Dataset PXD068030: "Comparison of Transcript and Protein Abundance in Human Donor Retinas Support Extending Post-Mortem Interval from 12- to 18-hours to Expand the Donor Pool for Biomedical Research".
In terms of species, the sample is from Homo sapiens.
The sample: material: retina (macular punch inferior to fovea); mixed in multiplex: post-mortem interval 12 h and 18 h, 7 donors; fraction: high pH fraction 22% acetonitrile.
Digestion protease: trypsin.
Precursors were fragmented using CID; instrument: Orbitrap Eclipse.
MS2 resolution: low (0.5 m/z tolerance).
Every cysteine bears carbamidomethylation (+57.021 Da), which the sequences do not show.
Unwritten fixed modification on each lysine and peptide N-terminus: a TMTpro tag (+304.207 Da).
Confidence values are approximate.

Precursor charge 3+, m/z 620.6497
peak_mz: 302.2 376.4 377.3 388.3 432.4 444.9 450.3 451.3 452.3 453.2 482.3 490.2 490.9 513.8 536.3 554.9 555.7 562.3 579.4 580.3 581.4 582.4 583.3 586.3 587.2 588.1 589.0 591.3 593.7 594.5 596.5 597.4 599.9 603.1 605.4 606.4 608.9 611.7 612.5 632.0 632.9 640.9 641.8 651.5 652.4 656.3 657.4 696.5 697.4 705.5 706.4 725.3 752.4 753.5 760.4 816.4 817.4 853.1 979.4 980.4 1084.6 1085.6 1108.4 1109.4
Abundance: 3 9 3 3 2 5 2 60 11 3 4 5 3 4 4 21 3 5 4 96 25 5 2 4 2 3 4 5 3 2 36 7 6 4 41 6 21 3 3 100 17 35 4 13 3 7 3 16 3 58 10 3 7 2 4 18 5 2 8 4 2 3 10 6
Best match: STYCYETAEK (prob. 0.99)
Modified residues: only the fixed ones; Theoretical neutral mass: 1858.9268 Da; Mass error: +0.2 ppm; Intensity explained: 76%; Bonds covered: 7 of 9; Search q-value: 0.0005; From protein: Microtubule-associated protein 1B (MAP1B, P46821); Species: Homo sapiens; Neutral mass: 1858.927 Da; Residues the ladder does not order: S1-Y3
Assignments: {"451.3": "y1", "452.3": "y1 13C", "554.9": "b6^2", "562.3": "y2-H2O", "580.3": "y2", "581.4": "y2 13C", "596.5": "b7-H2O^2", "605.4": "b7^2", "632.0": "b8-H2O^2", "640.9": "b8^2", "651.5": "y3", "652.4": "y3 13C", "656.3": "b3", "657.4": "b3 13C", "696.5": "b9-H2O^2", "705.5": "b9^2", "752.4": "y4", "753.5": "y4 13C", "816.4": "b4", "817.4": "b4 13C", "979.4": "b5", "980.4": "b5 13C", "1108.4": "b6", "1109.4": "b6 13C"}